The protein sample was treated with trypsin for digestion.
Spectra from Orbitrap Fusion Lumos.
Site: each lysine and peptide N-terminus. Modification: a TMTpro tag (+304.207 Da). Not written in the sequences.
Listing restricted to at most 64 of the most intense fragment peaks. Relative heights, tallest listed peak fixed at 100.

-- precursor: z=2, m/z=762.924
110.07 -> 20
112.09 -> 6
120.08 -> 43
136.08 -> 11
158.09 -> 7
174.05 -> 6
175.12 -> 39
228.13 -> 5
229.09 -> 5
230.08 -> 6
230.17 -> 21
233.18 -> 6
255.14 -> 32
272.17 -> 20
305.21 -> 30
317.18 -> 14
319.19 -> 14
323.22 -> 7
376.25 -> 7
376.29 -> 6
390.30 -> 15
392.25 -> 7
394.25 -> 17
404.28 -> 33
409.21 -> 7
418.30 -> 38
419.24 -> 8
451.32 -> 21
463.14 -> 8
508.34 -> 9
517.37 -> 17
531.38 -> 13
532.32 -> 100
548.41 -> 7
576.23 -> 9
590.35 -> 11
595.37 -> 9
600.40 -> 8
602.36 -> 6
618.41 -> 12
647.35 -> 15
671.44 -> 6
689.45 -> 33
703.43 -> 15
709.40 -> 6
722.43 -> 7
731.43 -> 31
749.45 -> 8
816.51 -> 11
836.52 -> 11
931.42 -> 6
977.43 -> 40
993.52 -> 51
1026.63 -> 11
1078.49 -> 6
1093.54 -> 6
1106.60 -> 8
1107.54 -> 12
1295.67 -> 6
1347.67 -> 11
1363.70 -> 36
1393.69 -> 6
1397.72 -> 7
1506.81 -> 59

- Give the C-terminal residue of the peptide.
  Arginine (R).

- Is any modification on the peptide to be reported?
  Yes, dioxidation on W3.

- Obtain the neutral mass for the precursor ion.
  It is 1523.833 Da, since (m/z − 1.00728) × 2 gives that value.

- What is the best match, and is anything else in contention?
  IIW[Dioxidation]EDIFPR
Probability correct: 0.90

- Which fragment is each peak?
  532.32 is y4 | 993.52 is b5 | 120.08 is Imm-F | 977.43 is y7-NH3 | 175.12 is y1 | 418.30 is b1 | 255.14 is y2-NH3 | 305.21 is whole tag | 272.17 is y2 | 647.35 is y5 | 390.30 is a1 | 531.38 is b2 | 1107.54 is y8 | 576.23 is int. IW[Dioxidation]ED | 1106.60 is b6 | 419.24 is y3 | 463.14 is int. W[Dioxidation]ED | 749.45 is b3 | 158.09 is y1-NH3 | 112.09 is Imm-R-NH3